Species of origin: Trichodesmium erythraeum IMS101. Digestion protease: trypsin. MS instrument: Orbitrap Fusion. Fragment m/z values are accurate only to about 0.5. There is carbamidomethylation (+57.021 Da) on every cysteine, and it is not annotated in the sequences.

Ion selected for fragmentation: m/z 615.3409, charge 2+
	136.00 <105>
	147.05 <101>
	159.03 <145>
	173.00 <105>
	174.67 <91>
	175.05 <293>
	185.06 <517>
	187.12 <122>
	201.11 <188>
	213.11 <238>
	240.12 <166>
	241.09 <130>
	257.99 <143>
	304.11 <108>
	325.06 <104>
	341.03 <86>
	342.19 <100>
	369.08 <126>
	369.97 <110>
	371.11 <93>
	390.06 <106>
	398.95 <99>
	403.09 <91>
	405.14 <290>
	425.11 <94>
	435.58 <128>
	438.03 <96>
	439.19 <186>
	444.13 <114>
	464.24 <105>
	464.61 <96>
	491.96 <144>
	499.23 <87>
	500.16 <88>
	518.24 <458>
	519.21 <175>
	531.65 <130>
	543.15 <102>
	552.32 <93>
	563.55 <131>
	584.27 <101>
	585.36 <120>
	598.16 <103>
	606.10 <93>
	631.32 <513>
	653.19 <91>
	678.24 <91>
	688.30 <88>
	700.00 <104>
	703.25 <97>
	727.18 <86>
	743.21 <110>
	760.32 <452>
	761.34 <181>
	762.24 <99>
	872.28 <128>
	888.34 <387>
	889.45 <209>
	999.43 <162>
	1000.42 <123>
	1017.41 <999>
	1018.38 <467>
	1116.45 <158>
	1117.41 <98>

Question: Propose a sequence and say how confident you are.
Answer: IVEQEILTER
Probability: 0.99

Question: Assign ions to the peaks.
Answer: 175.05 y1+, 185.06 a2+, 213.11 b2+, 304.11 y2+, 342.19 b3+, 405.14 y3+, 518.24 y4+, 519.21 y4+ isotope, 631.32 y5+, 760.32 y6+, 761.34 y6+ isotope, 888.34 y7+, 889.45 y7+ isotope, 999.43 y8-H2O+, 1017.41 y8+, 1018.38 y8+ isotope, 1116.45 y9+, 1117.41 y9+ isotope